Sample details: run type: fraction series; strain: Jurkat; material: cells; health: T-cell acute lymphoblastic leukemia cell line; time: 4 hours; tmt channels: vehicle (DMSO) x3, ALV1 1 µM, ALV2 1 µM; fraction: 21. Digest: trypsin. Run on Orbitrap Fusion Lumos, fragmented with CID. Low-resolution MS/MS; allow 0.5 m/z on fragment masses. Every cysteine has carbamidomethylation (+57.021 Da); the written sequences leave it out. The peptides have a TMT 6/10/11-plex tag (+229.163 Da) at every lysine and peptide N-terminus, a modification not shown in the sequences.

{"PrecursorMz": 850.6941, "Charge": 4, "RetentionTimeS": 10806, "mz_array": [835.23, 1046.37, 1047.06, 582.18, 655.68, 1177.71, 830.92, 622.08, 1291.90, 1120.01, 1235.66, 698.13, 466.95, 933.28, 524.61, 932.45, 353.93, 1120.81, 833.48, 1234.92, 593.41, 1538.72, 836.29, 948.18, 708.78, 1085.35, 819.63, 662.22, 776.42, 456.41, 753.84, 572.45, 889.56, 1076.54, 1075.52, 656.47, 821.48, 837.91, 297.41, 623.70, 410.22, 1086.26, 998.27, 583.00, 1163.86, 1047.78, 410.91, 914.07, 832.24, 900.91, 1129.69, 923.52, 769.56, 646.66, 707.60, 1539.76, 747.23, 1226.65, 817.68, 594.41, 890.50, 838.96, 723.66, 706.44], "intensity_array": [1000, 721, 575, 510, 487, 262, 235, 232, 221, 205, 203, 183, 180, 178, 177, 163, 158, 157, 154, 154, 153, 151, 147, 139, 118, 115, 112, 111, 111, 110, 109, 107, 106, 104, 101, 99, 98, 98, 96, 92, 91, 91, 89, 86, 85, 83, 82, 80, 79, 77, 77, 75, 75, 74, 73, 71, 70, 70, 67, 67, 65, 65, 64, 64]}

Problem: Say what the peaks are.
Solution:
662.22,y5
832.24,y7 +GI
889.56,y8 +G
1075.52,y10 +GE
769.56,y14++
948.18,y15++ +K
1046.37,y17++ +PV
1120.01,y18++ +M[Oxidation]
1234.92,y20++ +DD
456.41,b2 +LL
593.41,b3 +H
297.41,b3++
706.44,b4 +L
353.93,b4++
819.63,b5 +L
410.22,b5++
466.95,b6++ +L
1047.78,b7 +D
524.61,b7++
582.18,b8++ +D
655.68,b9++ +M[Oxidation]
708.78,b14+++
837.91,b18+++
932.45,b6 or b12++
594.41,b3 isotope
890.50,y8 isotope

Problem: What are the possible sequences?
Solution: LLHLLLDDM[Oxidation]PVKPYSDGEGGIEDENR [0.99]

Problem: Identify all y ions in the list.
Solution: y5, y7, y8, y10, y14, y15, y17, y18 and y20.

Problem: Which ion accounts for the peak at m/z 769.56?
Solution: Assignment for m/z 769.56: y14++, i.e. the last 14 residues (PYSDGEGGIEDENR), charge 2+.